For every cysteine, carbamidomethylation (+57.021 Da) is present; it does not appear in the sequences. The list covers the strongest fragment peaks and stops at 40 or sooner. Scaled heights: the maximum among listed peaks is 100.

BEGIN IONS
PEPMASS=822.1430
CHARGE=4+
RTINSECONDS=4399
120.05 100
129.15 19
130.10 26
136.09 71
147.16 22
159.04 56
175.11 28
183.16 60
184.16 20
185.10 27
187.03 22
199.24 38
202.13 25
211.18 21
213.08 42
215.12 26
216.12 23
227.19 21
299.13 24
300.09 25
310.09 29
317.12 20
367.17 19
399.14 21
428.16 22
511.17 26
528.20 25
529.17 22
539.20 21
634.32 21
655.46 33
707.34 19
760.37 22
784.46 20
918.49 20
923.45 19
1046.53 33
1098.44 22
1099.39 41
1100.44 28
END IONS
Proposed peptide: SNNTEPTWFPDSQTLAFTSDQAGRPQVYK (good)
Modifications: none | Elemental formula: C145H213N39O49 | Theoretical neutral mass: 3284.5374 Da | Bonds covered: 7 of 28 | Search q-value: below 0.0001 | Residues whose order the peaks leave open: S1-N2, N3-L15, A16-D20, A22-R24, P25-V27
Ion assignments:
120.05 immonium F
136.09 immonium Y
159.04 immonium W
1046.53 y9
310.09 y2
185.10 b2-NH3
130.10 y1-NH3
202.13 b2
528.20 b5-H2O
299.13 b3-NH3
147.16 y1
399.14 b4-H2O
634.32 y5
918.49 y8
784.46 y14²⁺
129.15 y1-H2O

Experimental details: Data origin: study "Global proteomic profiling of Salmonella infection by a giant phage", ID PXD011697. The sample comes from Salmonella phage SPN3US. The sample: material: cells; medium: M9CA medium with glucose. Enzyme: trypsin. These spectra were measured on Orbitrap Fusion Lumos. MS2 resolution: low (0.5 m/z tolerance).